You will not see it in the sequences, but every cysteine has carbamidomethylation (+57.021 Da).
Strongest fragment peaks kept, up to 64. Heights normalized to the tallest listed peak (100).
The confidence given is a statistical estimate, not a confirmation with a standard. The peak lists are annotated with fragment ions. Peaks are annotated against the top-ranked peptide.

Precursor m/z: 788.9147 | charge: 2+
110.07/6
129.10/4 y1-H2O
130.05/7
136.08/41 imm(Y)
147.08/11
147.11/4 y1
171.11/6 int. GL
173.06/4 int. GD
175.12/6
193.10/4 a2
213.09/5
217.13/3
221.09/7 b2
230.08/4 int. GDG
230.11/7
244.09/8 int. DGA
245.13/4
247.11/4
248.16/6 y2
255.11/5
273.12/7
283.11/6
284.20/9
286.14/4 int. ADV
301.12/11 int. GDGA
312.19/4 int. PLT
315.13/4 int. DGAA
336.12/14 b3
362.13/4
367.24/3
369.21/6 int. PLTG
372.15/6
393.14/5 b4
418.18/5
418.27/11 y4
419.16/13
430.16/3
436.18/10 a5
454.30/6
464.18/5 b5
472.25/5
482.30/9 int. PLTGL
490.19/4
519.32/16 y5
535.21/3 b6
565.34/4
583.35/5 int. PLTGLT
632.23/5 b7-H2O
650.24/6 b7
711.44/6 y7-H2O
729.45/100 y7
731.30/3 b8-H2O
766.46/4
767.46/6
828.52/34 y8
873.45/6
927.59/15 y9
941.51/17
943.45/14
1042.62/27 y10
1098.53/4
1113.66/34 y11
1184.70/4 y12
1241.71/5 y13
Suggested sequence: YGDGAADVVPLTGLTK 99%
Modifications: none
Elemental formula: C70H113N17O24
Calculated mass: 1575.8144 Da
Precursor error: +0.3 ppm
Measured neutral mass: 1575.815 Da

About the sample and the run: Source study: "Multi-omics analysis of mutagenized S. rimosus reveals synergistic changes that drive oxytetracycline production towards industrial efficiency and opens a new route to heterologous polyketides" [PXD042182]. Sampled organism(s): Streptomyces rimosus subsp. rimosus. Enzyme: trypsin. These spectra were measured on Q Exactive HF. These are deconvoluted peaks, so an ion of higher charge, the precursor included, can appear at its 1+ m/z.